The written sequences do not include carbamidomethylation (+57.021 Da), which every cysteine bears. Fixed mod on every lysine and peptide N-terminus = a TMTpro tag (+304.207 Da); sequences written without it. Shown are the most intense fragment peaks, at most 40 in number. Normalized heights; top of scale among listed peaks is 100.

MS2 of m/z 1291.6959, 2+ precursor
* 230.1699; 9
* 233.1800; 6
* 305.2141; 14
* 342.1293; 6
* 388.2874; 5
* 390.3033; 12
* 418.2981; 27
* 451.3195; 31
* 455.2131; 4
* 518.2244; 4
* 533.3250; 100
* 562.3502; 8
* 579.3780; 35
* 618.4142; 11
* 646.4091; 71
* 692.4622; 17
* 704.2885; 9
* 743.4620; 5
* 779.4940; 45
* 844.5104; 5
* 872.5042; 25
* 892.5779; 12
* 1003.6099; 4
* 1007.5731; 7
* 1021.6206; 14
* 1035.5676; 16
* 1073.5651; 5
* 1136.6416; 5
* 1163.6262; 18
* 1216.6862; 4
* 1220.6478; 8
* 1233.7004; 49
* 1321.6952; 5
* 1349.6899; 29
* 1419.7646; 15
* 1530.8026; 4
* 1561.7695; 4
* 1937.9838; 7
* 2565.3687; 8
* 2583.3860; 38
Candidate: IDLPEYQGEPDEISIQK (confidence 99%)
Modified residues: only the fixed ones
Elemental formula: C103[13C]14H186N22[15N]4O38
Calculated mass: 2581.3772 Da
Precursor mass error: +0.0 ppm
Bonds covered: 16 of 16
Fragment matches:
533.33 b2
646.41 b3
1233.70 y8
779.49 y4
579.38 y2
451.32 y1
1349.69 b9
418.30 b1
872.50 b5
1163.63 b7
692.46 y3
1035.57 b6
1419.76 y10
1021.62 y6
305.21 cleaved tag
390.30 a1
892.58 y5
618.41 a3
704.29 int. PEYQGE
1220.65 b8
562.35 y2-NH3
1007.57 a6
342.13 int. EPD
743.46 b4
1321.70 a9
1136.64 y7
844.51 a5
1561.77 b11
1530.80 y11-NH3
518.22 int. PEYQ
1003.61 y6-H2O
455.21 int. DLPE

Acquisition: Species: Rattus norvegicus. Experimental condition: material: hippocampus; time: aged (70 weeks old at start); tmt mix: ethanol gavage and water gavage rats; fraction: 18. Digestion: trypsin. Instrument of acquisition: Q Exactive HF.